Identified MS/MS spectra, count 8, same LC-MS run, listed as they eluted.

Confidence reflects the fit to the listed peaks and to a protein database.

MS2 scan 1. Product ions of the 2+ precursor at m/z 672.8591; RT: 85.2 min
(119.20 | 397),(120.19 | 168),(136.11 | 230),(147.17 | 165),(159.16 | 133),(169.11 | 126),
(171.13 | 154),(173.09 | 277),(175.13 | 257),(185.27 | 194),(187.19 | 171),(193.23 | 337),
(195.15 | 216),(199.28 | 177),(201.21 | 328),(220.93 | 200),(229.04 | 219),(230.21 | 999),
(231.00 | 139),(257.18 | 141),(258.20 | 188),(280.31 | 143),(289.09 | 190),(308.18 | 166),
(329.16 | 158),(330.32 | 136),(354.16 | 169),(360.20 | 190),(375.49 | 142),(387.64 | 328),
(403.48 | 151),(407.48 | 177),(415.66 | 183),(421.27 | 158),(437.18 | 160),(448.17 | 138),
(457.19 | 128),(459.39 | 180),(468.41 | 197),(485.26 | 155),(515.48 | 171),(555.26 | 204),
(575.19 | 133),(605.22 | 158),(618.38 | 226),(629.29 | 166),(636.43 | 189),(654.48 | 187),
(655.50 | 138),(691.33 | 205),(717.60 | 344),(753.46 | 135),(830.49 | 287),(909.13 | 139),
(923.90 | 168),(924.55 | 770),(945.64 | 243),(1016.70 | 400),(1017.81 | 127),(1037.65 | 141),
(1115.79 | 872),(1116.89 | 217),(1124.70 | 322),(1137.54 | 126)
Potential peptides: {"TQVADLVQDLSR": "very strong"}
Interpreted peaks:
(119.20 | 397) <n/a>,(120.19 | 168) <n/a>,(136.11 | 230) <n/a>,(147.17 | 165) <n/a>,(159.16 | 133) <n/a>,(169.11 | 126) <n/a>,
(171.13 | 154) <n/a>,(173.09 | 277) <n/a>,(175.13 | 257) <y1+>,(185.27 | 194) <n/a>,(187.19 | 171) <n/a>,(193.23 | 337) <n/a>,
(195.15 | 216) <n/a>,(199.28 | 177) <n/a>,(201.21 | 328) <n/a>,(220.93 | 200) <n/a>,(229.04 | 219) <n/a>,(230.21 | 999) <b2+>,
(231.00 | 139) <n/a>,(257.18 | 141) <n/a>,(258.20 | 188) <n/a>,(280.31 | 143) <n/a>,(289.09 | 190) <n/a>,(308.18 | 166) <n/a>,
(329.16 | 158) <b3+>,(330.32 | 136) <n/a>,(354.16 | 169) <n/a>,(360.20 | 190) <n/a>,(375.49 | 142) <y3+>,(387.64 | 328) <n/a>,
(403.48 | 151) <n/a>,(407.48 | 177) <n/a>,(415.66 | 183) <n/a>,(421.27 | 158) <n/a>,(437.18 | 160) <n/a>,(448.17 | 138) <n/a>,
(457.19 | 128) <n/a>,(459.39 | 180) <n/a>,(468.41 | 197) <n/a>,(485.26 | 155) <n/a>,(515.48 | 171) <b5+>,(555.26 | 204) <n/a>,
(575.19 | 133) <n/a>,(605.22 | 158) <n/a>,(618.38 | 226) <y5+>,(629.29 | 166) <n/a>,(636.43 | 189) <n/a>,(654.48 | 187) <n/a>,
(655.50 | 138) <n/a>,(691.33 | 205) <n/a>,(717.60 | 344) <y6+>,(753.46 | 135) <n/a>,(830.49 | 287) <y7+>,(909.13 | 139) <n/a>,
(923.90 | 168) <n/a>,(924.55 | 770) <n/a>,(945.64 | 243) <y8+>,(1016.70 | 400) <y9+>,(1017.81 | 127) <y9+ isotope>,(1037.65 | 141) <n/a>,
(1115.79 | 872) <y10+>,(1116.89 | 217) <y10+ isotope>,(1124.70 | 322) <n/a>,(1137.54 | 126) <n/a>

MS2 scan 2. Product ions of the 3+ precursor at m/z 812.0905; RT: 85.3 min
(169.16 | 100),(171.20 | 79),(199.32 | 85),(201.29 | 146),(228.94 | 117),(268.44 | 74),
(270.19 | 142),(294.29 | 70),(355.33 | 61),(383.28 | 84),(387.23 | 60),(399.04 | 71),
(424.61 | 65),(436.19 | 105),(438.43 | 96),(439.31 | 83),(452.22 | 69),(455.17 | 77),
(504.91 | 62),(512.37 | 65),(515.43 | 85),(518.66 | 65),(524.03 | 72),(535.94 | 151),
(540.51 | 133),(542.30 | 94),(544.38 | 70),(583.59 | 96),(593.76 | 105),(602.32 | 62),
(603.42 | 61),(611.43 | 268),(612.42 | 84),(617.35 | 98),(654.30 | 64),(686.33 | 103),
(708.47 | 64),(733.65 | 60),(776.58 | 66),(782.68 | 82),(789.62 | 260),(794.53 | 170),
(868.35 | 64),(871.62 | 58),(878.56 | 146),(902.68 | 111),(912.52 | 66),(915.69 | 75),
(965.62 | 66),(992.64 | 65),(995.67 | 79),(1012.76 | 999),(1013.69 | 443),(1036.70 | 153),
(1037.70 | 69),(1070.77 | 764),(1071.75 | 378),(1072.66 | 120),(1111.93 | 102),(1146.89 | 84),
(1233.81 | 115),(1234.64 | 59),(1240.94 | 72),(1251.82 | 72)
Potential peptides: {"VALVDHNESAQSLPALGELDVTR": "strong"}
Interpreted peaks:
(169.16 | 100) <n/a>,(171.20 | 79) <b2+>,(199.32 | 85) <n/a>,(201.29 | 146) <n/a>,(228.94 | 117) <n/a>,(268.44 | 74) <n/a>,
(270.19 | 142) <n/a>,(294.29 | 70) <n/a>,(355.33 | 61) <n/a>,(383.28 | 84) <b4+>,(387.23 | 60) <n/a>,(399.04 | 71) <n/a>,
(424.61 | 65) <n/a>,(436.19 | 105) <n/a>,(438.43 | 96) <n/a>,(439.31 | 83) <n/a>,(452.22 | 69) <n/a>,(455.17 | 77) <n/a>,
(504.91 | 62) <n/a>,(512.37 | 65) <n/a>,(515.43 | 85) <n/a>,(518.66 | 65) <n/a>,(524.03 | 72) <n/a>,(535.94 | 151) <y10++>,
(540.51 | 133) <n/a>,(542.30 | 94) <n/a>,(544.38 | 70) <n/a>,(583.59 | 96) <n/a>,(593.76 | 105) <n/a>,(602.32 | 62) <n/a>,
(603.42 | 61) <n/a>,(611.43 | 268) <n/a>,(612.42 | 84) <n/a>,(617.35 | 98) <n/a>,(654.30 | 64) <n/a>,(686.33 | 103) <n/a>,
(708.47 | 64) <n/a>,(733.65 | 60) <n/a>,(776.58 | 66) <n/a>,(782.68 | 82) <n/a>,(789.62 | 260) <y7+>,(794.53 | 170) <n/a>,
(868.35 | 64) <n/a>,(871.62 | 58) <n/a>,(878.56 | 146) <b8+>,(902.68 | 111) <y8+>,(912.52 | 66) <n/a>,(915.69 | 75) <n/a>,
(965.62 | 66) <b9+>,(992.64 | 65) <n/a>,(995.67 | 79) <n/a>,(1012.76 | 999) <n/a>,(1013.69 | 443) <n/a>,(1036.70 | 153) <b10+>,
(1037.70 | 69) <b10+ isotope>,(1070.77 | 764) <y10+>,(1071.75 | 378) <y10+ isotope>,(1072.66 | 120) <n/a>,(1111.93 | 102) <n/a>,(1146.89 | 84) <n/a>,
(1233.81 | 115) <b12-H2O+>,(1234.64 | 59) <b12-H2O+ isotope>,(1240.94 | 72) <n/a>,(1251.82 | 72) <b12+>

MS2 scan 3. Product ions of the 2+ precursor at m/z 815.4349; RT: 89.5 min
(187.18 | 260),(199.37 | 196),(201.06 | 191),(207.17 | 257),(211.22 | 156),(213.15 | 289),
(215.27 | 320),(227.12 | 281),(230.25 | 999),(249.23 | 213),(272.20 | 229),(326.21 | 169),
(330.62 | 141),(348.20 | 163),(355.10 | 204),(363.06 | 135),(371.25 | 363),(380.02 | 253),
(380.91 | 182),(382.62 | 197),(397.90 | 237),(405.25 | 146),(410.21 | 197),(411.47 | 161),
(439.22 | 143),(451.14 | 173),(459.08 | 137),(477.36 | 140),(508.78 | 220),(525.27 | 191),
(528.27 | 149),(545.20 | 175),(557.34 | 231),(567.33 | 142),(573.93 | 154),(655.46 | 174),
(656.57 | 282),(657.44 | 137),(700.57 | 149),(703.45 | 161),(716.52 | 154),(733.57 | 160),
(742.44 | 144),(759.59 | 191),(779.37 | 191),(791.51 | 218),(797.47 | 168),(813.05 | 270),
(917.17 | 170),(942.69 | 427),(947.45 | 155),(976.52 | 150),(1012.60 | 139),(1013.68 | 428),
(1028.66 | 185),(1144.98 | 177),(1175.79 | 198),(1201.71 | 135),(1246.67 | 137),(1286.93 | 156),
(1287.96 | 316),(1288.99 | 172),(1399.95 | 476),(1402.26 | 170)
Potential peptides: {"LLDSGMAGDNVGVLLR": "strong"}
Interpreted peaks:
(187.18 | 260) <n/a>,(199.37 | 196) <a2+>,(201.06 | 191) <n/a>,(207.17 | 257) <n/a>,(211.22 | 156) <n/a>,(213.15 | 289) <n/a>,
(215.27 | 320) <n/a>,(227.12 | 281) <b2+>,(230.25 | 999) <n/a>,(249.23 | 213) <n/a>,(272.20 | 229) <n/a>,(326.21 | 169) <n/a>,
(330.62 | 141) <n/a>,(348.20 | 163) <n/a>,(355.10 | 204) <n/a>,(363.06 | 135) <n/a>,(371.25 | 363) <n/a>,(380.02 | 253) <n/a>,
(380.91 | 182) <n/a>,(382.62 | 197) <n/a>,(397.90 | 237) <n/a>,(405.25 | 146) <n/a>,(410.21 | 197) <n/a>,(411.47 | 161) <n/a>,
(439.22 | 143) <n/a>,(451.14 | 173) <n/a>,(459.08 | 137) <n/a>,(477.36 | 140) <n/a>,(508.78 | 220) <n/a>,(525.27 | 191) <n/a>,
(528.27 | 149) <n/a>,(545.20 | 175) <n/a>,(557.34 | 231) <y5+>,(567.33 | 142) <n/a>,(573.93 | 154) <n/a>,(655.46 | 174) <n/a>,
(656.57 | 282) <y6+>,(657.44 | 137) <y6+ isotope>,(700.57 | 149) <n/a>,(703.45 | 161) <n/a>,(716.52 | 154) <n/a>,(733.57 | 160) <n/a>,
(742.44 | 144) <n/a>,(759.59 | 191) <n/a>,(779.37 | 191) <n/a>,(791.51 | 218) <n/a>,(797.47 | 168) <n/a>,(813.05 | 270) <n/a>,
(917.17 | 170) <n/a>,(942.69 | 427) <y9+>,(947.45 | 155) <n/a>,(976.52 | 150) <n/a>,(1012.60 | 139) <n/a>,(1013.68 | 428) <y10+>,
(1028.66 | 185) <n/a>,(1144.98 | 177) <n/a>,(1175.79 | 198) <n/a>,(1201.71 | 135) <y12+>,(1246.67 | 137) <n/a>,(1286.93 | 156) <n/a>,
(1287.96 | 316) <n/a>,(1288.99 | 172) <n/a>,(1399.95 | 476) <n/a>,(1402.26 | 170) <n/a>

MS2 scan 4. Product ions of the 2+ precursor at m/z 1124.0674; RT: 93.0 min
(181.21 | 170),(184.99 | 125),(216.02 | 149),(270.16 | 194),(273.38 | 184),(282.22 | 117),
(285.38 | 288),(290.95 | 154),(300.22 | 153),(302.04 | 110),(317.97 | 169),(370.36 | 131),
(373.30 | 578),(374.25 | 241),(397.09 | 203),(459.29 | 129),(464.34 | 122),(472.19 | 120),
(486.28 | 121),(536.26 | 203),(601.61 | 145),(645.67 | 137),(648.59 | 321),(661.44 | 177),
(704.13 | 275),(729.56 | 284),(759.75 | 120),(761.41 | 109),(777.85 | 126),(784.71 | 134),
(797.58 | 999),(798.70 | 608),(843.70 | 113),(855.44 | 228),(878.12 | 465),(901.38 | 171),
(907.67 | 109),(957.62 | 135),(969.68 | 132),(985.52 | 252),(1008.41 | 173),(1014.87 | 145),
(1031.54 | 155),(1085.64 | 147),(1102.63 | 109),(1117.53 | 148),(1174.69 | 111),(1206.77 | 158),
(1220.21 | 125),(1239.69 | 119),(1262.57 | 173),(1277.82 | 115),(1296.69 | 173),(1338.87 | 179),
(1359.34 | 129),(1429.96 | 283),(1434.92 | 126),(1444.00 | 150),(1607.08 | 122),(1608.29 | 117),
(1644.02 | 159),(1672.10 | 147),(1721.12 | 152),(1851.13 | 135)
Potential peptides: {"AAAAIEGGYFGDEVVPVEVPTR": "strong"}
Interpreted peaks:
(181.21 | 170) <n/a>,(184.99 | 125) <n/a>,(216.02 | 149) <n/a>,(270.16 | 194) <n/a>,(273.38 | 184) <n/a>,(282.22 | 117) <n/a>,
(285.38 | 288) <b4+>,(290.95 | 154) <n/a>,(300.22 | 153) <n/a>,(302.04 | 110) <n/a>,(317.97 | 169) <n/a>,(370.36 | 131) <a5+>,
(373.30 | 578) <y3+>,(374.25 | 241) <n/a>,(397.09 | 203) <n/a>,(459.29 | 129) <n/a>,(464.34 | 122) <n/a>,(472.19 | 120) <y4+>,
(486.28 | 121) <n/a>,(536.26 | 203) <n/a>,(601.61 | 145) <y5+>,(645.67 | 137) <n/a>,(648.59 | 321) <y12++>,(661.44 | 177) <n/a>,
(704.13 | 275) <n/a>,(729.56 | 284) <n/a>,(759.75 | 120) <n/a>,(761.41 | 109) <n/a>,(777.85 | 126) <n/a>,(784.71 | 134) <n/a>,
(797.58 | 999) <y7+>,(798.70 | 608) <y7+ isotope>,(843.70 | 113) <n/a>,(855.44 | 228) <n/a>,(878.12 | 465) <n/a>,(901.38 | 171) <n/a>,
(907.67 | 109) <n/a>,(957.62 | 135) <n/a>,(969.68 | 132) <n/a>,(985.52 | 252) <n/a>,(1008.41 | 173) <b11+>,(1014.87 | 145) <n/a>,
(1031.54 | 155) <n/a>,(1085.64 | 147) <n/a>,(1102.63 | 109) <n/a>,(1117.53 | 148) <n/a>,(1174.69 | 111) <n/a>,(1206.77 | 158) <n/a>,
(1220.21 | 125) <n/a>,(1239.69 | 119) <y11+>,(1262.57 | 173) <n/a>,(1277.82 | 115) <n/a>,(1296.69 | 173) <y12+>,(1338.87 | 179) <n/a>,
(1359.34 | 129) <n/a>,(1429.96 | 283) <n/a>,(1434.92 | 126) <n/a>,(1444.00 | 150) <y13+>,(1607.08 | 122) <y14+>,(1608.29 | 117) <n/a>,
(1644.02 | 159) <n/a>,(1672.10 | 147) <n/a>,(1721.12 | 152) <y16+>,(1851.13 | 135) <n/a>

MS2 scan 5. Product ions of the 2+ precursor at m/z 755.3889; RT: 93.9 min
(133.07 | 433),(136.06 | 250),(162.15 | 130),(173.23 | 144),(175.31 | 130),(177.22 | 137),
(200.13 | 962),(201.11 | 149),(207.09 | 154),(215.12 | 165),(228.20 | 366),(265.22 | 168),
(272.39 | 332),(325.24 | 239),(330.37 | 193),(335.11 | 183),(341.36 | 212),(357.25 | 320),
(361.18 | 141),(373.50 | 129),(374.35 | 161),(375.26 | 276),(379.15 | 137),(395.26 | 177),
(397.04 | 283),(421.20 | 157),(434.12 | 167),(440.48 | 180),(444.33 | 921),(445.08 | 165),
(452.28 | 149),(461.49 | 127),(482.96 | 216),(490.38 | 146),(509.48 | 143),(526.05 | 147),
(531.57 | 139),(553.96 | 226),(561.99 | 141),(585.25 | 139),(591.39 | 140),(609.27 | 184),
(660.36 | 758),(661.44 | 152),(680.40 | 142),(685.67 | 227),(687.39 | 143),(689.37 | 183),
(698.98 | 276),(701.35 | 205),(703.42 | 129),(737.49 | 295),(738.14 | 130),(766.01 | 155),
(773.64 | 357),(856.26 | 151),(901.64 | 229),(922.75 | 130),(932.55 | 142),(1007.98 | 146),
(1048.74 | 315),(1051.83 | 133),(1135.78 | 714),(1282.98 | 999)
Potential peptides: {"NLFSFQLTDTAPR": "very strong"}
Interpreted peaks:
(133.07 | 433) <n/a>,(136.06 | 250) <n/a>,(162.15 | 130) <n/a>,(173.23 | 144) <n/a>,(175.31 | 130) <y1+>,(177.22 | 137) <n/a>,
(200.13 | 962) <a2+>,(201.11 | 149) <n/a>,(207.09 | 154) <n/a>,(215.12 | 165) <n/a>,(228.20 | 366) <b2+>,(265.22 | 168) <n/a>,
(272.39 | 332) <y2+>,(325.24 | 239) <y3-H2O+>,(330.37 | 193) <n/a>,(335.11 | 183) <n/a>,(341.36 | 212) <n/a>,(357.25 | 320) <b3-H2O+>,
(361.18 | 141) <n/a>,(373.50 | 129) <n/a>,(374.35 | 161) <n/a>,(375.26 | 276) <b3+>,(379.15 | 137) <n/a>,(395.26 | 177) <n/a>,
(397.04 | 283) <n/a>,(421.20 | 157) <n/a>,(434.12 | 167) <n/a>,(440.48 | 180) <n/a>,(444.33 | 921) <y4+>,(445.08 | 165) <n/a>,
(452.28 | 149) <n/a>,(461.49 | 127) <n/a>,(482.96 | 216) <n/a>,(490.38 | 146) <n/a>,(509.48 | 143) <n/a>,(526.05 | 147) <n/a>,
(531.57 | 139) <n/a>,(553.96 | 226) <n/a>,(561.99 | 141) <n/a>,(585.25 | 139) <n/a>,(591.39 | 140) <b5-H2O+>,(609.27 | 184) <b5+>,
(660.36 | 758) <y6+>,(661.44 | 152) <y6+ isotope>,(680.40 | 142) <n/a>,(685.67 | 227) <n/a>,(687.39 | 143) <n/a>,(689.37 | 183) <n/a>,
(698.98 | 276) <n/a>,(701.35 | 205) <n/a>,(703.42 | 129) <n/a>,(737.49 | 295) <b6+>,(738.14 | 130) <n/a>,(766.01 | 155) <n/a>,
(773.64 | 357) <y7+>,(856.26 | 151) <n/a>,(901.64 | 229) <y8+>,(922.75 | 130) <n/a>,(932.55 | 142) <n/a>,(1007.98 | 146) <n/a>,
(1048.74 | 315) <y9+>,(1051.83 | 133) <n/a>,(1135.78 | 714) <y10+>,(1282.98 | 999) <y11+>

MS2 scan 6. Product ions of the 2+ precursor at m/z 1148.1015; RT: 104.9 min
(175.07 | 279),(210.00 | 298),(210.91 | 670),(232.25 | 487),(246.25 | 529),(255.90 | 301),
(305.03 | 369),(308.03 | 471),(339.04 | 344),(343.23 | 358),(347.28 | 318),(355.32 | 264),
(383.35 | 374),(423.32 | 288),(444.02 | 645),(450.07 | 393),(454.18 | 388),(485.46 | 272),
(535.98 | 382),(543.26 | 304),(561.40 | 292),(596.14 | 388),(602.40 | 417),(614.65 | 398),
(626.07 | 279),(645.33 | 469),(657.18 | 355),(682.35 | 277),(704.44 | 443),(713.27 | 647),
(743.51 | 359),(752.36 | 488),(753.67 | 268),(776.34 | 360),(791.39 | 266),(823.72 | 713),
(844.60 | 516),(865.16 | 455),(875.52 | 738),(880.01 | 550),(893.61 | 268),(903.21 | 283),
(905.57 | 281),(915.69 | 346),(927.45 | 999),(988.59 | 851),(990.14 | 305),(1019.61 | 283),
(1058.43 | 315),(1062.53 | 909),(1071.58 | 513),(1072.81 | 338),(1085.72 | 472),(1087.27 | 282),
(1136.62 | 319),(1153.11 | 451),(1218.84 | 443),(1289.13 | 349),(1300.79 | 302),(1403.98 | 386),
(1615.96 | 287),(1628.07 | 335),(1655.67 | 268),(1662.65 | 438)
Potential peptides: {"TAPLQDPAVLAFVGATPAEVGDR": "very strong"}
Interpreted peaks:
(175.07 | 279) <y1+>,(210.00 | 298) <n/a>,(210.91 | 670) <n/a>,(232.25 | 487) <n/a>,(246.25 | 529) <n/a>,(255.90 | 301) <n/a>,
(305.03 | 369) <n/a>,(308.03 | 471) <n/a>,(339.04 | 344) <n/a>,(343.23 | 358) <n/a>,(347.28 | 318) <y3+>,(355.32 | 264) <a4+>,
(383.35 | 374) <b4+>,(423.32 | 288) <n/a>,(444.02 | 645) <n/a>,(450.07 | 393) <n/a>,(454.18 | 388) <n/a>,(485.46 | 272) <n/a>,
(535.98 | 382) <n/a>,(543.26 | 304) <n/a>,(561.40 | 292) <n/a>,(596.14 | 388) <n/a>,(602.40 | 417) <n/a>,(614.65 | 398) <n/a>,
(626.07 | 279) <n/a>,(645.33 | 469) <n/a>,(657.18 | 355) <n/a>,(682.35 | 277) <n/a>,(704.44 | 443) <n/a>,(713.27 | 647) <n/a>,
(743.51 | 359) <y7+>,(752.36 | 488) <n/a>,(753.67 | 268) <n/a>,(776.34 | 360) <n/a>,(791.39 | 266) <n/a>,(823.72 | 713) <n/a>,
(844.60 | 516) <y8+>,(865.16 | 455) <n/a>,(875.52 | 738) <b9-H2O+>,(880.01 | 550) <n/a>,(893.61 | 268) <b9+>,(903.21 | 283) <n/a>,
(905.57 | 281) <n/a>,(915.69 | 346) <y9+>,(927.45 | 999) <n/a>,(988.59 | 851) <b10-H2O+>,(990.14 | 305) <n/a>,(1019.61 | 283) <n/a>,
(1058.43 | 315) <n/a>,(1062.53 | 909) <y21++>,(1071.58 | 513) <y11+>,(1072.81 | 338) <n/a>,(1085.72 | 472) <n/a>,(1087.27 | 282) <n/a>,
(1136.62 | 319) <n/a>,(1153.11 | 451) <n/a>,(1218.84 | 443) <y12+>,(1289.13 | 349) <n/a>,(1300.79 | 302) <n/a>,(1403.98 | 386) <n/a>,
(1615.96 | 287) <n/a>,(1628.07 | 335) <n/a>,(1655.67 | 268) <n/a>,(1662.65 | 438) <n/a>

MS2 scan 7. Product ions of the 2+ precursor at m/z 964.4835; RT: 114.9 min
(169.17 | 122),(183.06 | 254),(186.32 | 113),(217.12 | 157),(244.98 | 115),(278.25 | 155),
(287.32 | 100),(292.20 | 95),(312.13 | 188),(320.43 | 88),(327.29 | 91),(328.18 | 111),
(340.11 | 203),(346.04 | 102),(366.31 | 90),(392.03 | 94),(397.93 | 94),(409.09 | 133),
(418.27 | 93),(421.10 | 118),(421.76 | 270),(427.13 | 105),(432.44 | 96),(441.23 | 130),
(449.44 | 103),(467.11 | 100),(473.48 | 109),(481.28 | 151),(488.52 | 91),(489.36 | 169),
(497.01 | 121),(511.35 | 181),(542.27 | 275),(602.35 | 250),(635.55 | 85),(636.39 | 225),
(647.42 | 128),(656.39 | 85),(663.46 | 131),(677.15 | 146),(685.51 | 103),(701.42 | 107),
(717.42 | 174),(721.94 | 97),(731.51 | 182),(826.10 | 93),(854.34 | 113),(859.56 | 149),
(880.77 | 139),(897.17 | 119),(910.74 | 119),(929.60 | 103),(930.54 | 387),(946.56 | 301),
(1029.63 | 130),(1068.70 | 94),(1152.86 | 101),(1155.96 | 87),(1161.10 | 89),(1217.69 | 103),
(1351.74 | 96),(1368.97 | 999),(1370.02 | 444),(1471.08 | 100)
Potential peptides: {"EDTLTPIEVAQEIADAGR": "very strong"}
Interpreted peaks:
(169.17 | 122) <n/a>,(183.06 | 254) <n/a>,(186.32 | 113) <n/a>,(217.12 | 157) <a2+>,(244.98 | 115) <n/a>,(278.25 | 155) <n/a>,
(287.32 | 100) <n/a>,(292.20 | 95) <n/a>,(312.13 | 188) <n/a>,(320.43 | 88) <n/a>,(327.29 | 91) <n/a>,(328.18 | 111) <b3-H2O+>,
(340.11 | 203) <n/a>,(346.04 | 102) <n/a>,(366.31 | 90) <n/a>,(392.03 | 94) <n/a>,(397.93 | 94) <n/a>,(409.09 | 133) <n/a>,
(418.27 | 93) <y4+>,(421.10 | 118) <n/a>,(421.76 | 270) <n/a>,(427.13 | 105) <n/a>,(432.44 | 96) <n/a>,(441.23 | 130) <b4-H2O+>,
(449.44 | 103) <n/a>,(467.11 | 100) <n/a>,(473.48 | 109) <n/a>,(481.28 | 151) <n/a>,(488.52 | 91) <n/a>,(489.36 | 169) <y5+>,
(497.01 | 121) <n/a>,(511.35 | 181) <n/a>,(542.27 | 275) <b5-H2O+>,(602.35 | 250) <y6+>,(635.55 | 85) <n/a>,(636.39 | 225) <y12++>,
(647.42 | 128) <n/a>,(656.39 | 85) <n/a>,(663.46 | 131) <n/a>,(677.15 | 146) <n/a>,(685.51 | 103) <n/a>,(701.42 | 107) <n/a>,
(717.42 | 174) <n/a>,(721.94 | 97) <n/a>,(731.51 | 182) <y7+>,(826.10 | 93) <n/a>,(854.34 | 113) <n/a>,(859.56 | 149) <y8+>,
(880.77 | 139) <n/a>,(897.17 | 119) <n/a>,(910.74 | 119) <n/a>,(929.60 | 103) <n/a>,(930.54 | 387) <y9+>,(946.56 | 301) <n/a>,
(1029.63 | 130) <y10+>,(1068.70 | 94) <n/a>,(1152.86 | 101) <n/a>,(1155.96 | 87) <n/a>,(1161.10 | 89) <n/a>,(1217.69 | 103) <n/a>,
(1351.74 | 96) <n/a>,(1368.97 | 999) <y13+>,(1370.02 | 444) <y13+ isotope>,(1471.08 | 100) <n/a>

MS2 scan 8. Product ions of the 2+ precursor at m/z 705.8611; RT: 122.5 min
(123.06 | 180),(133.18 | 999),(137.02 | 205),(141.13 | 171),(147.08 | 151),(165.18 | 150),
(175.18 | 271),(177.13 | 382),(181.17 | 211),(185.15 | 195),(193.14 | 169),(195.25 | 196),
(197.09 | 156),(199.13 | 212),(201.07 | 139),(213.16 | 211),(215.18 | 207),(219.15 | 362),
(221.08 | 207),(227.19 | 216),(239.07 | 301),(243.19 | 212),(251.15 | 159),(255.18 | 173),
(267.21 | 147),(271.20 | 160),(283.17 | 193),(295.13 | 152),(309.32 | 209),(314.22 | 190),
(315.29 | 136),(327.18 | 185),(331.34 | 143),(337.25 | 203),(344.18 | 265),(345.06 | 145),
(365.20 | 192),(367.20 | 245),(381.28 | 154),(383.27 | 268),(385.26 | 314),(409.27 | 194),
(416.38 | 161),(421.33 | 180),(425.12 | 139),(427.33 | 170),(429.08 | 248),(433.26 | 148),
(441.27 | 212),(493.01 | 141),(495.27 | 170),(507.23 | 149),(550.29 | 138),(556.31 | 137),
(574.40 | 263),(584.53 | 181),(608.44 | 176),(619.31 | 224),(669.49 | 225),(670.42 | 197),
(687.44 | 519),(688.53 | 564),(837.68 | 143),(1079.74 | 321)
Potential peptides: {"ELALFFGDGELLS": "strong"}
Interpreted peaks:
(123.06 | 180) <n/a>,(133.18 | 999) <n/a>,(137.02 | 205) <n/a>,(141.13 | 171) <n/a>,(147.08 | 151) <n/a>,(165.18 | 150) <n/a>,
(175.18 | 271) <n/a>,(177.13 | 382) <n/a>,(181.17 | 211) <n/a>,(185.15 | 195) <n/a>,(193.14 | 169) <n/a>,(195.25 | 196) <n/a>,
(197.09 | 156) <n/a>,(199.13 | 212) <n/a>,(201.07 | 139) <n/a>,(213.16 | 211) <n/a>,(215.18 | 207) <a2+>,(219.15 | 362) <y2+>,
(221.08 | 207) <n/a>,(227.19 | 216) <n/a>,(239.07 | 301) <n/a>,(243.19 | 212) <b2+>,(251.15 | 159) <n/a>,(255.18 | 173) <n/a>,
(267.21 | 147) <n/a>,(271.20 | 160) <n/a>,(283.17 | 193) <n/a>,(295.13 | 152) <n/a>,(309.32 | 209) <n/a>,(314.22 | 190) <b3+>,
(315.29 | 136) <n/a>,(327.18 | 185) <n/a>,(331.34 | 143) <n/a>,(337.25 | 203) <n/a>,(344.18 | 265) <n/a>,(345.06 | 145) <n/a>,
(365.20 | 192) <n/a>,(367.20 | 245) <n/a>,(381.28 | 154) <n/a>,(383.27 | 268) <n/a>,(385.26 | 314) <n/a>,(409.27 | 194) <b4-H2O+>,
(416.38 | 161) <n/a>,(421.33 | 180) <n/a>,(425.12 | 139) <n/a>,(427.33 | 170) <b4+>,(429.08 | 248) <n/a>,(433.26 | 148) <n/a>,
(441.27 | 212) <n/a>,(493.01 | 141) <n/a>,(495.27 | 170) <n/a>,(507.23 | 149) <n/a>,(550.29 | 138) <n/a>,(556.31 | 137) <b5-H2O+>,
(574.40 | 263) <b5+>,(584.53 | 181) <n/a>,(608.44 | 176) <n/a>,(619.31 | 224) <n/a>,(669.49 | 225) <n/a>,(670.42 | 197) <n/a>,
(687.44 | 519) <n/a>,(688.53 | 564) <n/a>,(837.68 | 143) <n/a>,(1079.74 | 321) <b10+>

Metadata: Digestion of the proteins employed trypsin. Ion dissociation was performed by HCD. Low-resolution MS/MS; allow 0.5 m/z on fragment masses.